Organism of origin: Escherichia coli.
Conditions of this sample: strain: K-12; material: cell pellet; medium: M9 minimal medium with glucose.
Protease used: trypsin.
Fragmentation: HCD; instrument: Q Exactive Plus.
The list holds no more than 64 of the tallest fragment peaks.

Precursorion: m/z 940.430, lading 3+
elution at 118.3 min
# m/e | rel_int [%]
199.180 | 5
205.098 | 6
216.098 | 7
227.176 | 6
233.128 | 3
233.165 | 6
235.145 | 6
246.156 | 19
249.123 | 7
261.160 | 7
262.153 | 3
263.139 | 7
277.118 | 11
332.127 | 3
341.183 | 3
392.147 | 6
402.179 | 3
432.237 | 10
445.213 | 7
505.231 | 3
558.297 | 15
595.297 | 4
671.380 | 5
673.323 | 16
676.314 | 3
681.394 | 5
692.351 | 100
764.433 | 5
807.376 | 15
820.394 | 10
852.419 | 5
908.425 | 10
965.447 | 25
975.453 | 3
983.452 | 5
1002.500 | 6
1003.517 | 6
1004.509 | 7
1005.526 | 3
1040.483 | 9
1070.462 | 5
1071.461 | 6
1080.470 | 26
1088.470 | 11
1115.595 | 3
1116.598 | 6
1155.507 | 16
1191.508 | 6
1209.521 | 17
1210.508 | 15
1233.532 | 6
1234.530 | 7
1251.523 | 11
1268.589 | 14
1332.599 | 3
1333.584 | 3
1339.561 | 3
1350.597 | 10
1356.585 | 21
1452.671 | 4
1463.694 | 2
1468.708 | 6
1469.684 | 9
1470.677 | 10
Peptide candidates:
- GFSQFGDSYVYVIFEDGTDPYWAR - secure
Modified residues: none
Calculated monoisotopic mass: 2818.2551 Da
Explained intensity: 68%
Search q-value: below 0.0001
Protein: Cation efflux system protein CusA (cusA, Q8XBY1)
Location: 84-107
Precursor neutral mass: 2818.268 Da
Residues the ladder does not order: G1-F2, S3-V10, A23-R24
Interpreted peaks: y2 at 246.156, y3 at 432.237, y4 at 595.297, y5 at 692.351, y6 at 807.376, y7 at 908.425, y8 at 965.447, y9 at 1080.470, y10 at 1209.521, y11 at 1356.585, y12 at 1469.684, b2 at 205.098, b10 at 1088.470, b11 at 1251.523, b12 at 1350.597, b13 at 1463.694, y10-H2O at 1191.508, y11-NH3 at 1339.561, b4-H2O at 402.179, b10-H2O at 1070.462, b11-H2O at 1233.532, b12-H2O at 1332.599, b12-NH3 at 1333.584, internal SQ at 216.098, internal IF-CO at 233.165, internal YV-CO at 235.145, internal FE-CO at 249.123, internal IF at 261.160, internal YV at 263.139, internal FE at 277.118, internal FED at 392.147, internal IFED at 505.231, b10-H2O M+1 at 1071.461, b11-H2O M+1 at 1234.530, y12 M+1 at 1470.677